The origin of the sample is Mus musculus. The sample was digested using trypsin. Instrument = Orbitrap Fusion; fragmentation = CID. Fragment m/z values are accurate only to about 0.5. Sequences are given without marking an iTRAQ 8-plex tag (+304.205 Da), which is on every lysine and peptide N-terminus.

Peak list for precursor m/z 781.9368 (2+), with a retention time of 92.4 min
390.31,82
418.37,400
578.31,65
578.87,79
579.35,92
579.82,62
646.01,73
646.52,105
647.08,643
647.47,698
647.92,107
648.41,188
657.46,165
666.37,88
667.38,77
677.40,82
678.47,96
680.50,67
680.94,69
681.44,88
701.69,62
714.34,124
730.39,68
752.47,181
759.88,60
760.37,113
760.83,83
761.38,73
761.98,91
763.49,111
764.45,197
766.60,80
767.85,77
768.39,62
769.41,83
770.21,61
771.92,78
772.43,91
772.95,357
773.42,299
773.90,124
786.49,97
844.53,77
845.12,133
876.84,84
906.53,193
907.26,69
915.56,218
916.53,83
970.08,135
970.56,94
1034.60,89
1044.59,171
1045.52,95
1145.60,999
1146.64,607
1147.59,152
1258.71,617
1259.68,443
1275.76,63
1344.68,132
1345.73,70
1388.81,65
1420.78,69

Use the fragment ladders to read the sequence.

The precursor ion at m/z 781.9368 carries charge 2+, so its neutral mass is 1561.859 Da.

y series, read from the C-terminus, starting from water plus a proton (19.018):
y(n) 657.46: +638.44 = residues not identified by this step
y(n) 786.49: +129.03 = E
y(n) 915.56: +129.07 = E
y(n) 1044.59: +129.03 = E
y(n) 1145.60: +101.01 = T
From the last y ion up to MH+: 417.27 = L/I with the terminal +304.21

The b series goes from the N-terminus, and its starting value is a proton (1.007):
b1 418.37: +417.36 = L/I with the terminal +304.21
b3 648.41: +230.04 = a mass that would fit D + D, or E + T, or M + V
b5 906.53: +258.12 = maybe E + E
b6 1034.60: +128.07 = Q
b8 1275.76: +241.16 = a mass that would fit L/I + Q
b9 1388.81: +113.05 = L/I
Mass difference, last b ion to MH+ minus H2O: 156.05 = R

So far the sequence reads LTEEEQ[gap 241.16]LR, with masses in place of the unread parts. Mass does not tell L from I, so L stands for either.

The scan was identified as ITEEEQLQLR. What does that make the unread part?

LQ accounts for the 241.16 gap (calc. 241.143).
Calculated mass 1561.862 Da; observed 1561.859 Da.

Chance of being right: 0.99
Labelled peaks: 1145.60 y9, 1258.71 b8-NH3, 1146.64 y9 isotope, 1259.68 b8-NH3 isotope, 418.37 b1, 772.95 p-H2O 2+, 915.56 y7, 906.53 b5, 648.41 b3, 1044.59 y8, 657.46 y5, 786.49 y6, 1045.52 y8 isotope, 1034.60 b6, 916.53 y7 isotope, 390.31 a1, 1388.81 b9, 1275.76 b8, 768.39 y6-H2O